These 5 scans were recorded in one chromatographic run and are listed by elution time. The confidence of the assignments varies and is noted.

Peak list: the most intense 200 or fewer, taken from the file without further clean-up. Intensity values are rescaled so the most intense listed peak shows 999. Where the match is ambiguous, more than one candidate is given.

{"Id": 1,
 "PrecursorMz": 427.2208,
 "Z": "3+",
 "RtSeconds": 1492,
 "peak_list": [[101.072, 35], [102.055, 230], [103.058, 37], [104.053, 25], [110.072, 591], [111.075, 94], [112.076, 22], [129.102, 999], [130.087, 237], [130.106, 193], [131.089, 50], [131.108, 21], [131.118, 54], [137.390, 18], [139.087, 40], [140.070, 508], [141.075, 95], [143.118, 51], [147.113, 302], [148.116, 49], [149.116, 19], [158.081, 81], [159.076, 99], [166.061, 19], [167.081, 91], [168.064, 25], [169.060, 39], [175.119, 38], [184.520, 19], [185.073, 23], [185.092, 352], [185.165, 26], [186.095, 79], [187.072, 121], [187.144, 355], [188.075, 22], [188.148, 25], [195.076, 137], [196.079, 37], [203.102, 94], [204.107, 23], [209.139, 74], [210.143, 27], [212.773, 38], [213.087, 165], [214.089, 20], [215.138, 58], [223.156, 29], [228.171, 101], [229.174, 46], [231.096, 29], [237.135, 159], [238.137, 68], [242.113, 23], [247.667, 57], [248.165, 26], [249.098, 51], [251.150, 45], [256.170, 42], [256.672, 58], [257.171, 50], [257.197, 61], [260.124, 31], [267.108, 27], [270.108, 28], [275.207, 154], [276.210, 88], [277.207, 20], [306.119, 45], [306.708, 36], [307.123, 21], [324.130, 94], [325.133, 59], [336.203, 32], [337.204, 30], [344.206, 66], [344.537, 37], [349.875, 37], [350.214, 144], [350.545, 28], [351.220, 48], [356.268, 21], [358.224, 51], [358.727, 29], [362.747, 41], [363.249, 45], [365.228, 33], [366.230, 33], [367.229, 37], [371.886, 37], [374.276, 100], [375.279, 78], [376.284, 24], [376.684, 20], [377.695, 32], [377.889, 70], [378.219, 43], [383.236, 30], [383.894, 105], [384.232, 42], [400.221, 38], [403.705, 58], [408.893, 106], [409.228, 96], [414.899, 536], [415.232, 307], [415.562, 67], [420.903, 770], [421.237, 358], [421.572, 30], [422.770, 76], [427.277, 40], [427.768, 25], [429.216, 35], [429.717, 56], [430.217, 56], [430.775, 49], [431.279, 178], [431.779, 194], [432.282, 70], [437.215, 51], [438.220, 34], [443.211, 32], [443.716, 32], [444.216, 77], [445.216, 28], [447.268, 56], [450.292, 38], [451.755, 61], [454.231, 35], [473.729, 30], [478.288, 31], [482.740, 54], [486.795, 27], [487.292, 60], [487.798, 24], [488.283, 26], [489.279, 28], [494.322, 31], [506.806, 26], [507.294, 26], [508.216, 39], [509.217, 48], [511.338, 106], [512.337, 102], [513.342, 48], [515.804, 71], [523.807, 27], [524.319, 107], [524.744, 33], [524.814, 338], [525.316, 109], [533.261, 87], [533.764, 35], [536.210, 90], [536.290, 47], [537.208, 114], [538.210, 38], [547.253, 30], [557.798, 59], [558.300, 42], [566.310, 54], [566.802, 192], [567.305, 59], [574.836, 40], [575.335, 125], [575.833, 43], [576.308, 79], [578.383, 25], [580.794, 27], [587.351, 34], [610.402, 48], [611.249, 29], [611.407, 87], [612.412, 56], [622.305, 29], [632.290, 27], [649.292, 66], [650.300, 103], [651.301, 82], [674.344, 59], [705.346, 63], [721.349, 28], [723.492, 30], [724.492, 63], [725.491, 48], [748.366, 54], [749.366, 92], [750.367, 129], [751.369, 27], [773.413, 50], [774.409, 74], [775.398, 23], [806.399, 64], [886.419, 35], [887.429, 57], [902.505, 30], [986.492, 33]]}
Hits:
1. TLTGTTEESK[Carbamidomethyl]R (speculative, 35%)
Peaks accounted for:
* 102.06 = immonium E
* 103.06 = immonium E+i
* 175.12 = y1
* 187.14 = a2
* 188.15 = a2+i
* 215.14 = b2
* 403.71 = y6^2
* 447.27 = y3
* 454.23 = y7^2
* 473.73 = y8-H2O^2
* 482.74 = y8^2
* 524.74 = y9-NH3^2
* 533.26 = y9^2
* 533.76 = y9^2+i
* 558.30 = y4-H2O
* 576.31 = y4
* 580.79 = y10-H2O^2
* 705.35 = y5
* 806.40 = y6

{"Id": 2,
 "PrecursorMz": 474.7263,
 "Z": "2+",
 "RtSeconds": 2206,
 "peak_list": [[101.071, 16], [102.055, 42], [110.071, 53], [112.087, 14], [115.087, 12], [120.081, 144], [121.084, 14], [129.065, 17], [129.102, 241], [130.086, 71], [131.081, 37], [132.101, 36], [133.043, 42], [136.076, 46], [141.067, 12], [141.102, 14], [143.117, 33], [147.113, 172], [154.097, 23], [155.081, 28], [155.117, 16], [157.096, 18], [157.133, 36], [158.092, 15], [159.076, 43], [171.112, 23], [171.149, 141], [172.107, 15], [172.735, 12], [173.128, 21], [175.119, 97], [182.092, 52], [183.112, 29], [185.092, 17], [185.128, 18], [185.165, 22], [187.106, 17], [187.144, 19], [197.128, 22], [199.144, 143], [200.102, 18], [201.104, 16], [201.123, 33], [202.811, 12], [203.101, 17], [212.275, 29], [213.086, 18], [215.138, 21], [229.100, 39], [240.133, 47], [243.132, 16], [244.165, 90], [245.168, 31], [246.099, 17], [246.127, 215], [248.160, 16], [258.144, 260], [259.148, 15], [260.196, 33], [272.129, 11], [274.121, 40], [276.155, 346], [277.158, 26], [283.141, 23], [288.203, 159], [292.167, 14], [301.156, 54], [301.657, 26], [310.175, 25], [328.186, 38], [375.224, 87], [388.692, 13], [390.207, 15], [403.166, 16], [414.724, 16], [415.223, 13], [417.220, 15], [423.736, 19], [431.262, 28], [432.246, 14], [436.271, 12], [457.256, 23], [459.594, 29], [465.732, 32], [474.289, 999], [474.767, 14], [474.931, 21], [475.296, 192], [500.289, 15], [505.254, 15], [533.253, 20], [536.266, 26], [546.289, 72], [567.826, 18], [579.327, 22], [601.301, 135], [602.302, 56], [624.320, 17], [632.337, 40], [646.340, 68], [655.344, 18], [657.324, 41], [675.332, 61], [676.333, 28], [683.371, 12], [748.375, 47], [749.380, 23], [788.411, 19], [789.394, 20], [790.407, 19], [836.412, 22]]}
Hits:
1. C[Carbamidomethyl]LEN[Deamidated]GNLK (fair, 75%)
2. C[Carbamidomethyl]LENGN[Deamidated]LK (speculative, 25%)
The site of the modification is ambiguous.
From protein: Dehydrogenase/reductase SDR family member 7 (Dhrs7, Q9CXR1)
Peaks accounted for for the leading candidate:
* 102.06 = immonium E
* 129.10 = y1-H2O
* 130.09 = y1-NH3
* 133.04 = a1
* 147.11 = y1
* 246.13 = a2
* 260.20 = y2
* 274.12 = b2
* 403.17 = b3
* 431.26 = y4
* 546.29 = y5
* 657.32 = y6-H2O
* 675.33 = y6
* 676.33 = y6+i
* 788.41 = y7

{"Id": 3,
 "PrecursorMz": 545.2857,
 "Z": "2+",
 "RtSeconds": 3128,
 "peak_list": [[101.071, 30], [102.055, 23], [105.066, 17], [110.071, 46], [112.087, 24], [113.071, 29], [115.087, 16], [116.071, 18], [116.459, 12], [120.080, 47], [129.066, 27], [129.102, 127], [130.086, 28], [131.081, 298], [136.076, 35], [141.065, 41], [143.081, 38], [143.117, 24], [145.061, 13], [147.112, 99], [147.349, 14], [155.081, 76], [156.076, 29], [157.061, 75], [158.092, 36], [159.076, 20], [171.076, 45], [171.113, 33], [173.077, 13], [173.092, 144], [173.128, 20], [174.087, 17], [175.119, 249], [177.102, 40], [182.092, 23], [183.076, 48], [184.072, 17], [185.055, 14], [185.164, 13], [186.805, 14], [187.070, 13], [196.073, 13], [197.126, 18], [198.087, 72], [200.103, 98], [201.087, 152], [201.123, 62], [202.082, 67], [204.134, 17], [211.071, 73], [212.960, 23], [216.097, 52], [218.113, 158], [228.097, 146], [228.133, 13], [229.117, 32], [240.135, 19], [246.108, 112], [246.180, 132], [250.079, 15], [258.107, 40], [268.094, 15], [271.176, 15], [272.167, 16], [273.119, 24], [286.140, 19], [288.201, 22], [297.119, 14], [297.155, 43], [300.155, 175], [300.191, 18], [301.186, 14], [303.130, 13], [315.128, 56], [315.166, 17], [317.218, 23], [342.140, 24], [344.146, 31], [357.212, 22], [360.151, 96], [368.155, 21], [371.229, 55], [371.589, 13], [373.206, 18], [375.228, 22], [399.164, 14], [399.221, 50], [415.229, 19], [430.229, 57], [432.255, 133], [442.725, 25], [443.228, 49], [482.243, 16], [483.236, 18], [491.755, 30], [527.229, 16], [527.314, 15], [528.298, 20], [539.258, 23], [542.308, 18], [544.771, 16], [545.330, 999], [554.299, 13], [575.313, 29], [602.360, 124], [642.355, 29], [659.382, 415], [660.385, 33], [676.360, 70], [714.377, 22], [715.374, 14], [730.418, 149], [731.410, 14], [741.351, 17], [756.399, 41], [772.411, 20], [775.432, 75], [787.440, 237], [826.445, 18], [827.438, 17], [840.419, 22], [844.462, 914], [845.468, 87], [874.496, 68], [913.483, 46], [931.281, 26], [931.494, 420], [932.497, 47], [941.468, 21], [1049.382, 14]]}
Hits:
1. [Carbamidomethyl]-TSGGAGGLGSLR (fair, 75%)
Peaks accounted for:
* 101.07 = int. GA-CO
* 112.09 = immonium R-NH3
* 129.07 = int. GA
* 131.08 = a1
* 143.12 = int. GL-CO
* 145.06 = int. SG
* 158.09 = y1-NH3
* 159.08 = b1
* 171.11 = int. GL
* 173.13 = int. SL-CO
* 175.12 = y1
* 184.07 = int. SGG-H2O
* 201.12 = int. SL
* 202.08 = int. SGG
* 218.11 = a2
* 228.10 = b2-H2O
* 228.13 = int. GGL
* 246.11 = b2
* 271.18 = y2-NH3
* 273.12 = int. SGGA
* 288.20 = y2
* 303.13 = b3
* 315.17 = int. GLGS
* 342.14 = b4-H2O
* 360.15 = b4
* 371.23 = int. LGSL
* 415.23 = y4-NH3
* 432.26 = y4
* 602.36 = y6
* 642.36 = y7-NH3
* 659.38 = y7
* 660.39 = y7+i
* 730.42 = y8
* 787.44 = y9
* 826.45 = y10-H2O
* 844.46 = y10
* 845.47 = y10+i
* 913.48 = y11-H2O
* 931.49 = y11
* 932.50 = y11+i

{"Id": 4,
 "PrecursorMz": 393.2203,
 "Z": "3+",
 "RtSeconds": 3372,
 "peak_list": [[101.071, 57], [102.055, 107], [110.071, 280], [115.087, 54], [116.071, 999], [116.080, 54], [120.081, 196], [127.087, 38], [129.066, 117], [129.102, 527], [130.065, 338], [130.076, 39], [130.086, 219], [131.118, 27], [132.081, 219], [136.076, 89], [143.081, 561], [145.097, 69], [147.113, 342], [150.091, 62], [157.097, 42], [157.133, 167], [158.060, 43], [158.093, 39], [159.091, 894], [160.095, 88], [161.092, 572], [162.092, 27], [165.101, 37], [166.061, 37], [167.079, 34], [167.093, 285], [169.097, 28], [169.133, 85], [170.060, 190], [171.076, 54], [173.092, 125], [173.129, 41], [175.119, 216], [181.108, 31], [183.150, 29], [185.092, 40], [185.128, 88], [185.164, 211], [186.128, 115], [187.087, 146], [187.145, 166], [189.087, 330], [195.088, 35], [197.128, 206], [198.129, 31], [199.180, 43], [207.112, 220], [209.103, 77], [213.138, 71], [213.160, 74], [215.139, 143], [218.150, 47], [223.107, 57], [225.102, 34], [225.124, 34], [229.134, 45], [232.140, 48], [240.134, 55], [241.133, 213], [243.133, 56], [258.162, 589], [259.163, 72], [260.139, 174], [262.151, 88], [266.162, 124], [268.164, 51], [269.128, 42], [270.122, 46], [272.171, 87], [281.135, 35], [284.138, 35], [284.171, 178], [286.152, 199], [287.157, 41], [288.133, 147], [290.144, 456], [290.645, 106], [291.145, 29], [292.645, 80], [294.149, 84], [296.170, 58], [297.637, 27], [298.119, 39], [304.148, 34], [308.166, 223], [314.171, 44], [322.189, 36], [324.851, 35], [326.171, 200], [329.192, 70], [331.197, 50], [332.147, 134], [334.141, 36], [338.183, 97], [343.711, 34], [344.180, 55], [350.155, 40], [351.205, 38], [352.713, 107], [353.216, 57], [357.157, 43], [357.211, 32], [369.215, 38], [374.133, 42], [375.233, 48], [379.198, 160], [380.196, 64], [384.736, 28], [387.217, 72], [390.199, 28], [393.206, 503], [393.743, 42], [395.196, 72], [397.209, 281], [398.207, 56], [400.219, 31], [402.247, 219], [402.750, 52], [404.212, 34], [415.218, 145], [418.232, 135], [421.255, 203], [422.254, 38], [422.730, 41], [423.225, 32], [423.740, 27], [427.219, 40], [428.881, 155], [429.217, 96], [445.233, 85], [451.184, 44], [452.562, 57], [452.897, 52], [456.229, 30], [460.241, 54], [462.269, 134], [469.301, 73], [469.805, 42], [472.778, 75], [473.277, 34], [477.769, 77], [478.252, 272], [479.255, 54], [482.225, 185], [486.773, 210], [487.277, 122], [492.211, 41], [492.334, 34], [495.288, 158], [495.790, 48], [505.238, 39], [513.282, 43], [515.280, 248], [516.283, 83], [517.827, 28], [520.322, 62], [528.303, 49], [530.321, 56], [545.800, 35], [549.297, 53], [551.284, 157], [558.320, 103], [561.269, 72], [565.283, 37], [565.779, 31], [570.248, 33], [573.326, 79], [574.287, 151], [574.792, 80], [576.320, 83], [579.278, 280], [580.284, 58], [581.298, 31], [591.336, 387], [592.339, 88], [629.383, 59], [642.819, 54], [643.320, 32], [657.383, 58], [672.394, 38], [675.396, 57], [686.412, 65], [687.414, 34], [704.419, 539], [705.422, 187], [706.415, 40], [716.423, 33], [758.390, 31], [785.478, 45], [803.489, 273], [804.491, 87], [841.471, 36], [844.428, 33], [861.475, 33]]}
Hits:
1. STWVILH[Carbamidomethyl]HK (fair, 75%)
Peaks accounted for:
* 110.07 = immonium H
* 129.10 = y1-H2O
* 130.09 = y1-NH3
* 147.11 = y1
* 159.09 = immonium W
* 160.10 = immonium W+i
* 161.09 = a2
* 171.08 = b2-H2O
* 189.09 = b2
* 266.16 = y2-H2O
* 284.17 = y2
* 296.17 = y4^2
* 352.71 = y5^2
* 353.22 = y5^2+i
* 357.16 = b3-H2O
* 387.22 = prec-H2O^3
* 402.25 = y6^2
* 402.75 = y6^2+i
* 421.26 = int. ILH[Carbamidomethyl]
* 422.25 = int. ILH[Carbamidomethyl]+i
* 445.23 = int. LH[Carbamidomethyl]H
* 460.24 = y3-H2O
* 478.25 = y3
* 479.26 = y3+i
* 486.77 = y7-NH3^2
* 487.28 = y7-NH3^2+i
* 495.29 = y7^2
* 495.79 = y7^2+i
* 520.32 = int. VILH[Carbamidomethyl]
* 573.33 = y4-H2O
* 591.34 = y4
* 592.34 = y4+i
* 704.42 = y5
* 705.42 = y5+i
* 803.49 = y6
* 804.49 = y6+i

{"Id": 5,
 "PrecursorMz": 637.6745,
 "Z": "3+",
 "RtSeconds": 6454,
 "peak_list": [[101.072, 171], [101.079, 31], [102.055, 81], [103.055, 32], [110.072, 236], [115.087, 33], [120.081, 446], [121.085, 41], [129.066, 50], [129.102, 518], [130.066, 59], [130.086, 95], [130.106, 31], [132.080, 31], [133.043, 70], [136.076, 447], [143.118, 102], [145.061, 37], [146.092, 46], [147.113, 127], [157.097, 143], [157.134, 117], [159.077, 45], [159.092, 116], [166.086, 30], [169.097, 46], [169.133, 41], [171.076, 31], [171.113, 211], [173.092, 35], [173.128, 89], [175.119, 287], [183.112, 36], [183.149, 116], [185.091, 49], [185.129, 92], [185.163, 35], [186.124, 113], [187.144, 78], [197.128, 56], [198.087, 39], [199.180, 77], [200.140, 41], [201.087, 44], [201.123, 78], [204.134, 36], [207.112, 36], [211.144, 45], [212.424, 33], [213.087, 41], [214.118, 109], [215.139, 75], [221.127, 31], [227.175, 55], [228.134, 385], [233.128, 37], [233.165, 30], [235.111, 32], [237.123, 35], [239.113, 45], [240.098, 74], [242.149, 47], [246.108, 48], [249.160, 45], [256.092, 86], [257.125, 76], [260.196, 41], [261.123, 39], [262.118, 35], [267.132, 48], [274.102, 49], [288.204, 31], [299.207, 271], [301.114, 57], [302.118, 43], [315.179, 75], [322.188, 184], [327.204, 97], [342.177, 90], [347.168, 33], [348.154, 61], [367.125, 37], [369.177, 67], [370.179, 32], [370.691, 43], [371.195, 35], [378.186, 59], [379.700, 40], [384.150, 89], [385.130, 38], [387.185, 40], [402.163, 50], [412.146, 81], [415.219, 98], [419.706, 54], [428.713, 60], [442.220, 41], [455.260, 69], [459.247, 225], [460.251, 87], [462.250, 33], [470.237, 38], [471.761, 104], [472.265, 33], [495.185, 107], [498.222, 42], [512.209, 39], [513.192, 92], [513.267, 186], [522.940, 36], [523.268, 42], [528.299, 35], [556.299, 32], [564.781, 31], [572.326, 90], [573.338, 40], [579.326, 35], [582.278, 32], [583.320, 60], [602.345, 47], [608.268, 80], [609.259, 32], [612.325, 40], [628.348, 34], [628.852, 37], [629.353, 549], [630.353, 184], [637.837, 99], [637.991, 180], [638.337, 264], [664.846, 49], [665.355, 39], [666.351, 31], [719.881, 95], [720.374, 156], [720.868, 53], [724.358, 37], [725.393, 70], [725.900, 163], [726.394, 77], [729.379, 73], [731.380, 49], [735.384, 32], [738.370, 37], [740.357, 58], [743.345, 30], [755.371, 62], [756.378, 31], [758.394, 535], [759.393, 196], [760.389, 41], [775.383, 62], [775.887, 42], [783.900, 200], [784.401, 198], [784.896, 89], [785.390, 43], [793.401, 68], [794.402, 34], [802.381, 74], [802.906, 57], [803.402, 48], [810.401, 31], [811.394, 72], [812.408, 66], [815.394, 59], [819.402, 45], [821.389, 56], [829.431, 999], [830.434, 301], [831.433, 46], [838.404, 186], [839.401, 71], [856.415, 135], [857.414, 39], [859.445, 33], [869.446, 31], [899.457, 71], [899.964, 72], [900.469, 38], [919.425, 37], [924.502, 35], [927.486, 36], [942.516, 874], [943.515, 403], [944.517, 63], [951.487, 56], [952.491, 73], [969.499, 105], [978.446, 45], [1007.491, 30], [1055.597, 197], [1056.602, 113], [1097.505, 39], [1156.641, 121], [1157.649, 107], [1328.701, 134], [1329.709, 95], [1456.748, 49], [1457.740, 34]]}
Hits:
1. IGGVQQD[Carbamidomethyl]TILAEGLHFR (good, 90%)
Modified residues: carbamidomethylation on D7 | From protein: Prohibitin-2 (Phb2, O35129)
Peaks accounted for:
* 101.07 = immonium Q
* 102.06 = immonium E
* 110.07 = immonium H
* 120.08 = immonium F
* 121.09 = immonium F+i
* 129.10 = int. GV-CO
* 130.11 = int. GV-CO+i
* 143.12 = a2
* 157.10 = int. GV
* 157.13 = int. LA-CO
* 171.11 = b2
* 173.09 = int. AE-CO
* 175.12 = y1
* 185.13 = int. LA
* 187.14 = int. TI-CO
* 197.13 = int. TI-H2O
* 199.18 = int. IL-CO
* 200.14 = a3
* 201.09 = int. AE
* 214.12 = int. GGV
* 215.14 = int. TI
* 227.18 = int. IL
* 228.13 = b3
* 246.11 = int. D[Carbamidomethyl]T-CO
* 256.09 = int. D[Carbamidomethyl]T-H2O
* 257.13 = int. QQ
* 274.10 = int. D[Carbamidomethyl]T
* 299.21 = a4
* 301.11 = int. QD[Carbamidomethyl]
* 315.18 = y5^2
* 322.19 = y2
* 327.20 = b4
* 342.18 = int. GGVQ
* 369.18 = int. D[Carbamidomethyl]TI-H2O
* 370.18 = int. D[Carbamidomethyl]TI-H2O+i
* 371.20 = int. LAEG
* 379.70 = y6^2
* 384.15 = int. QD[Carbamidomethyl]T-H2O
* 387.19 = int. D[Carbamidomethyl]TI
* 402.16 = int. QD[Carbamidomethyl]T
* 415.22 = y7^2
* 442.22 = y3-NH3
* 455.26 = b5
* 459.25 = y3
* 460.25 = y3+i
* 471.76 = y8^2
* 472.27 = y8^2+i
* 528.30 = y9^2
* 572.33 = y4
* 583.32 = b6
* 612.33 = y5-NH3
* 629.35 = y5
* 630.35 = y5+i
* 664.85 = y11^2
* 719.88 = y12-H2O^2
* 720.37 = y12-NH3^2
* 755.37 = b7
* 756.38 = b7+i
* 758.39 = y6
* 759.39 = y6+i
* 783.90 = y13-H2O^2
* 784.40 = y13-H2O^2+i
* 784.90 = y13-H2O^2+2i
* 812.41 = y7-NH3
* 829.43 = y7
* 830.43 = y7+i
* 831.43 = y7+2i
* 838.40 = b8-H2O
* 839.40 = b8-H2O+i
* 856.42 = b8
* 857.41 = b8+i
* 899.46 = y16^2
* 899.96 = y16^2+i
* 900.47 = y16^2+2i
* 924.50 = y8-H2O
* 942.52 = y8
* 943.52 = y8+i
* 944.52 = y8+2i
* 951.49 = b9-H2O
* 969.50 = b9
* 1055.60 = y9
* 1056.60 = y9+i
* 1156.64 = y10
* 1157.65 = y10+i
* 1328.70 = y11
* 1329.71 = y11+i
* 1456.75 = y12
* 1457.74 = y12+i

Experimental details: The sample material stems from Mus musculus. For digestion, trypsin was used.